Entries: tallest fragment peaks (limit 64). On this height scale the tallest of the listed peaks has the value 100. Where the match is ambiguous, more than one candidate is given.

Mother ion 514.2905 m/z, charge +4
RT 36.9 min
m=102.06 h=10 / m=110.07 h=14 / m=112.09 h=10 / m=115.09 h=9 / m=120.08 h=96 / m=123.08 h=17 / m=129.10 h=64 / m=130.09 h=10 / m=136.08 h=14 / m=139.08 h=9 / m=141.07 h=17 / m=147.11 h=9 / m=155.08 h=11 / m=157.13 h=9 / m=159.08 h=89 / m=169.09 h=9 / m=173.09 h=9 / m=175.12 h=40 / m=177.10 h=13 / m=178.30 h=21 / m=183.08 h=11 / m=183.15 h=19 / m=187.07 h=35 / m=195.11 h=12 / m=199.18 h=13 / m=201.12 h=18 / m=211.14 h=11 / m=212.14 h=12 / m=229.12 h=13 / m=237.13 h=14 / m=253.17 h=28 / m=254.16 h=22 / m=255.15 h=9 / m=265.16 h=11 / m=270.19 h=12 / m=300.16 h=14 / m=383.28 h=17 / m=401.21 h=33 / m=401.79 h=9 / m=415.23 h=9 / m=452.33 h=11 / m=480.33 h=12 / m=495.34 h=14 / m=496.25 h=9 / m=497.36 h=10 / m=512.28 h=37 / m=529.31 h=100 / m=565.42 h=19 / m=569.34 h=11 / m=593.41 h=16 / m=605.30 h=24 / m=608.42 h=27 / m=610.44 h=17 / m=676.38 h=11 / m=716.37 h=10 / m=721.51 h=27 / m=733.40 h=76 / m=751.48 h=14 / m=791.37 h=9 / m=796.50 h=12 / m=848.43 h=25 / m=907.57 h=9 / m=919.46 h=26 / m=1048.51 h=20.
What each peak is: 147.11 (y1); 529.31 (y4); 265.16 (y4²⁺); 676.38 (y5); 733.40 (y6); 848.43 (y7); 919.46 (y8); 1048.51 (y9); 187.07 (b2); 300.16 (b3); 569.34 (b5); 907.57 (b8); 129.10 (y1-H2O); 130.09 (y1-NH3); 415.23 (y3-NH3); 512.28 (y4-NH3); 716.37 (y6-NH3); 159.08 (a2); 183.15 (PI-CO internal); 201.12 (VE-CO internal); 211.14 (PI internal); 229.12 (VE internal); 254.16 (RP internal); 270.19 (IR internal); 383.28 (LIR internal); 480.33 (LIRP internal); 495.34 (RPIK internal); 102.06 (Imm-E); 112.09 (Imm-R-NH3); 120.08 (Imm-F)
First choice: DALIRPIKVEADGFPREK
Assignment confidence: high, 99%
Other contenders: none close
Mods: none
Calculated mass: 2053.1320 Da
Mass error: +0.4 ppm
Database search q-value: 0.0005
Protein: Alpha-2-macroglobulin (a2m, S6DEP8)
Location: 934-951
Taxon: Scylla paramamosain
Precursor neutral mass: 2053.133 Da

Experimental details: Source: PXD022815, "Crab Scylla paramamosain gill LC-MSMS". The sample originates from Scylla paramamosain. Proteolytic enzyme: trypsin. Peptides were fragmented with HCD and the spectra were recorded on Orbitrap Fusion Lumos.